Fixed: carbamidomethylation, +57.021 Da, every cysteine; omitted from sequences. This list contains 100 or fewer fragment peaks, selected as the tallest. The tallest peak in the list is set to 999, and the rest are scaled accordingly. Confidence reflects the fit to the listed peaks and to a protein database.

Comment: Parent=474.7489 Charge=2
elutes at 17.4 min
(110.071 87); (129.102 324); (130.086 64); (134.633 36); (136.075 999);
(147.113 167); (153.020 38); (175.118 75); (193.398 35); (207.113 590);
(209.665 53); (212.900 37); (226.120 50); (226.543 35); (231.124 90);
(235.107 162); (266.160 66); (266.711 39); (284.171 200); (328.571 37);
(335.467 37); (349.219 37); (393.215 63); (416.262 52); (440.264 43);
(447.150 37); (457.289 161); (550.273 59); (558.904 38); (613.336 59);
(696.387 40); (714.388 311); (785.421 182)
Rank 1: YATSNKHK
Est. probability: 0.99
PTMs: none; Calculated monoisotopic mass: 947.4825 Da; Intensity explained: 76%; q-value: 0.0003; Measured neutral mass: 947.483 Da
Identified fragments:
mz,ion
147.113,y1
284.171,y2
613.336,y5
714.388,y6
785.421,y7
393.215,y7++
235.107,b2
129.102,y1-H2O
130.086,y1-NH3
266.160,y2-H2O
207.113,a2
110.071,imm. H
136.075,imm. Y

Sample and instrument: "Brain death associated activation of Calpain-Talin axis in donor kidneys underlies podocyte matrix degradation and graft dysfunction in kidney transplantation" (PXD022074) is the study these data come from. Species of origin: Homo sapiens. Peptides were generated by digestion with trypsin. The instrument used was Q Exactive HF.